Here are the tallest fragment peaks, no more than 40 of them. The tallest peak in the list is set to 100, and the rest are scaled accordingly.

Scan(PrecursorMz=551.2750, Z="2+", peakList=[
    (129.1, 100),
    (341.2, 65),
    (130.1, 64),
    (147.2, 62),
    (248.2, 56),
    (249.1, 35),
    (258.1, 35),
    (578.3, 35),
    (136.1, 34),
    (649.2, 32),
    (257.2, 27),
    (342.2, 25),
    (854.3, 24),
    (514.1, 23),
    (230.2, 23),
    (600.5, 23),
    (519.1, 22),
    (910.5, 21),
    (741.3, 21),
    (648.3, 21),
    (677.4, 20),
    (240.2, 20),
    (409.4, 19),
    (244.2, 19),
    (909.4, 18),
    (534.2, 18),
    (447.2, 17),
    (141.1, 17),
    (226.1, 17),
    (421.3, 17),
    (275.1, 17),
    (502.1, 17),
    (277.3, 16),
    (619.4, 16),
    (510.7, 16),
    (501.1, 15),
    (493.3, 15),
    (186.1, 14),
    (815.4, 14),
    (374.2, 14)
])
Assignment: KGM(ox)NMYLTK
Estimated confidence: 85%
Alternatives: KGMNM(ox)YLTK 10%
Too few site-determining ions to place the modification firmly.
Mods: oxidation on M3
Elemental formula: C47H80N12O14S2
Calculated monoisotopic mass: 1100.5358 Da
Mass error: -0.4 ppm
Intensity explained: 33%
Backbone bonds with an ion: 6 of 8
Organism: Mus musculus
Residues the ladder does not order: K1-G2, M3-N4
Peak annotations (first sequence): {"129.1": "y1-H2O+", "136.1": "immonium Y", "147.2": "y1+", "186.1": "b2+", "230.2": "y2-H2O+", "248.2": "y2+", "447.2": "b4+", "578.3": "b5+", "741.3": "b6+"}

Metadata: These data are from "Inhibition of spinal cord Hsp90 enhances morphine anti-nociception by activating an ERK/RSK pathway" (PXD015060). The analysed material came from Mus musculus. Recorded for this sample: material: spinal cord lysate; extract: SDS-PAGE gel slice, in-gel trypsin digest. The data come from Orbitrap Fusion Lumos. MS2 resolution: low (0.5 m/z tolerance).